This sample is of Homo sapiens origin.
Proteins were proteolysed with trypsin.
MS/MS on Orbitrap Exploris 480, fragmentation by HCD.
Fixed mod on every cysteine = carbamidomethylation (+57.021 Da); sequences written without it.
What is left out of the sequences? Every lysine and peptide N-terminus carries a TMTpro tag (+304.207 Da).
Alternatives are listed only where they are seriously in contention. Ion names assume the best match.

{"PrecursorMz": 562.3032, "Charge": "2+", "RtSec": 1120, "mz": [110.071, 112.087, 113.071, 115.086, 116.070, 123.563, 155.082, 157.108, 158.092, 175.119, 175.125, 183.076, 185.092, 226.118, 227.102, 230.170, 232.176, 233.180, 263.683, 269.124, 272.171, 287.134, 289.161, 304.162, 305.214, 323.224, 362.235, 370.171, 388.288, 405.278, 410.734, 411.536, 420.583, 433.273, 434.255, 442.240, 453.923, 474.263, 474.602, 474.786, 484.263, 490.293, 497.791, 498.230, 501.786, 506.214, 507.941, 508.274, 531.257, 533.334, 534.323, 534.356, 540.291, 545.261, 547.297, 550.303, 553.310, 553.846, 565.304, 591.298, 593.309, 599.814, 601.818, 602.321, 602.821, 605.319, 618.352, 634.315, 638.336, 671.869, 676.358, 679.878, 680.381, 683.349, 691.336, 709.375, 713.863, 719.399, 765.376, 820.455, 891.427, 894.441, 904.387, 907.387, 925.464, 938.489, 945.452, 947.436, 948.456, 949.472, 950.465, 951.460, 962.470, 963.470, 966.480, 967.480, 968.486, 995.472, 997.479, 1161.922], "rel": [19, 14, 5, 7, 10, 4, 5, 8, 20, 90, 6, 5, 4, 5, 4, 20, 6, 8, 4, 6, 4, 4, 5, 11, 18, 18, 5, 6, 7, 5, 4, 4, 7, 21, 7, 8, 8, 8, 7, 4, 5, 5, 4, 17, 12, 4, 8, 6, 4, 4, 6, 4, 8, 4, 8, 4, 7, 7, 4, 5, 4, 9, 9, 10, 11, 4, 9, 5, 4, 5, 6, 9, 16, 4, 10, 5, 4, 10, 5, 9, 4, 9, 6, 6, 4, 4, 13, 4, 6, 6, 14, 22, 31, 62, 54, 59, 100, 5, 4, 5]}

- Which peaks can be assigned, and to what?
  y1 +R at 175.119, y2 +E at 304.162, y6 at 634.315, y7 +G at 691.336, b1 +Q at 433.273, b2 +G at 490.293, b4 +AG at 618.352, b5 +T at 719.399, b6 +T at 820.455, y1-H2O at 157.108, y1-NH3 at 158.092, y2-NH3 at 287.134, a1 at 405.278, a3 at 533.334, R-NH3 immonium at 112.087, whole tag at 305.214

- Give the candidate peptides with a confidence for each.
  QGAGTTER (prob. 98%)

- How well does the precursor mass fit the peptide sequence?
  With a calculated m/z of 562.3050, the error comes to -3.2 ppm.

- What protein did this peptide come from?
  SH3 domain-containing kinase-binding protein 1 (SH3KBP1, Q96B97), residues 350 to 357.

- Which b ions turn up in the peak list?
  b1, b2, b4, b5 and b6.

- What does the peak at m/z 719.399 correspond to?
  That's b5 at m/z 719.399, in other words the first 5 residues (QGAGT), charge 1+.